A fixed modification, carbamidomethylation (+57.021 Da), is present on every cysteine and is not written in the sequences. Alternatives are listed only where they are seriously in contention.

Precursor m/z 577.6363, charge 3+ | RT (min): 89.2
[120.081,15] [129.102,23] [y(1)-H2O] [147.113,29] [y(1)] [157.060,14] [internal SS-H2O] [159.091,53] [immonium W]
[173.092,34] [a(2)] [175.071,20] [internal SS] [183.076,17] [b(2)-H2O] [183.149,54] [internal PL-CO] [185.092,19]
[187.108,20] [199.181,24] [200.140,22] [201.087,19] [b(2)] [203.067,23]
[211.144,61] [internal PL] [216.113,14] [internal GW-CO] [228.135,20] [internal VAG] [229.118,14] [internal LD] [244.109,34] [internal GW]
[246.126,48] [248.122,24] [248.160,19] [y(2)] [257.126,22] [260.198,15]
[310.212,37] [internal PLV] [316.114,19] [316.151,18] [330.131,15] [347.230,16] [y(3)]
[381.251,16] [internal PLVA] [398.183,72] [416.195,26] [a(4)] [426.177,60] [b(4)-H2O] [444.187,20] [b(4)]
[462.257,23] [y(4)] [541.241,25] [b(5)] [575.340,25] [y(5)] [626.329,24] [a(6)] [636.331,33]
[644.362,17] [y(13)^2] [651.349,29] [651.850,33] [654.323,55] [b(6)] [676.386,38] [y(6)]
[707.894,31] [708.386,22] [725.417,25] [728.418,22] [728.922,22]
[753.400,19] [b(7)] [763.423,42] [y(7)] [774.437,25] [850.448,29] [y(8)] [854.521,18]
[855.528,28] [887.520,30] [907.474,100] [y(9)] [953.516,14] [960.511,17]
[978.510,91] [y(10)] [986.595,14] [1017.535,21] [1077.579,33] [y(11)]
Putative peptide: EAGWPLVAGSSTLDVTK
How sure: 99%
Share of listed intensity explained: 60%
Bond coverage: 14 of 16
Likely interfering peptide: SDIIDAEVLDAAKELK, charge 3, m/z 577.31; its peaks: b(2) (203.067), y(2) (260.198), b(3) (316.151), y(7) (774.437), y(8) (887.520), y(9) (986.595)

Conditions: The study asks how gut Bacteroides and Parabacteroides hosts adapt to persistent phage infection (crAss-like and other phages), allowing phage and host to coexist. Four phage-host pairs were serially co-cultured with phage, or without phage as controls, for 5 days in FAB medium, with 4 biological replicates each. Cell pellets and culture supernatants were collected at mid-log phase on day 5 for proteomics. Cleaved with trypsin. The spectra come from Orbitrap Exploris 480, and fragmentation was by HCD.